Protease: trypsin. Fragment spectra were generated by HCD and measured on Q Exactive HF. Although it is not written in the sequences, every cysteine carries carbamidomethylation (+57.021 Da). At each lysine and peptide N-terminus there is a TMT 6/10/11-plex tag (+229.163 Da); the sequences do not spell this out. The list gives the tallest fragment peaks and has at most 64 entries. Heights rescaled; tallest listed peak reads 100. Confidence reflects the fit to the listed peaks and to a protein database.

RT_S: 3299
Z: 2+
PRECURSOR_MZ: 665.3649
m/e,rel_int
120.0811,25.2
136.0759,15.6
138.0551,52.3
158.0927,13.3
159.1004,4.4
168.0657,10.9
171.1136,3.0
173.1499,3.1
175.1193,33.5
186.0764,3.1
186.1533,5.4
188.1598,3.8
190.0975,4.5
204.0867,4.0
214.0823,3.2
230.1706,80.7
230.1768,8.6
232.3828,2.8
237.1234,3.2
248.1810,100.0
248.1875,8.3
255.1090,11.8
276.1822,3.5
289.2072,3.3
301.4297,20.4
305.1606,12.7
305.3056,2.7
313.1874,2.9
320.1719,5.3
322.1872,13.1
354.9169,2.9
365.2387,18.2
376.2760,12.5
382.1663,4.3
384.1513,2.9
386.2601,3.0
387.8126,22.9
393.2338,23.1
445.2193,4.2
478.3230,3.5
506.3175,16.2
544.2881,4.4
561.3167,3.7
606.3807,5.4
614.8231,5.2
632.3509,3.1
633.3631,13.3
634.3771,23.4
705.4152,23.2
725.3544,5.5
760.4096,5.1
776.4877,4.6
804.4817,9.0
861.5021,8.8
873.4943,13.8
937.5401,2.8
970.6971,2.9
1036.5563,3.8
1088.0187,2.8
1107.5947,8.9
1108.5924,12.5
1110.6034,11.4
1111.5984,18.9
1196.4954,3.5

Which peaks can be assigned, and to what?
120.0811: immonium F, 136.0759: immonium Y, 158.0927: y1-17, 175.1193: y1, 230.1706: whole tag, 305.1606: y2-17, 313.1874: LQA internal, 322.1872: y2, 365.2387: a1, 393.2338: b1, 478.3230: a2, 506.3175: b2, 561.3167: y5-64, 606.3807: a3, 632.3509: y6-64, 633.3631: precursor-64(2+), 634.3771: b3, 705.4152: b4, 760.4096: y7-64, 776.4877: a5, 804.4817: b5, 861.5021: b6, 873.4943: y8-64

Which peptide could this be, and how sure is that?
YLQAVGM(+15.99)FR
Confidence: confident, 99%

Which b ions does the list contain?
b1, b2, b3, b4, b5 and b6.

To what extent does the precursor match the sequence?
The m/z calculates to 665.3630, so the error is +2.9 ppm.

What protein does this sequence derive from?
Cytoplasmic aconitate hydratase (Aco1, P28271), residues 336 to 344.

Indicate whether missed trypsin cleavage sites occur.
It has none.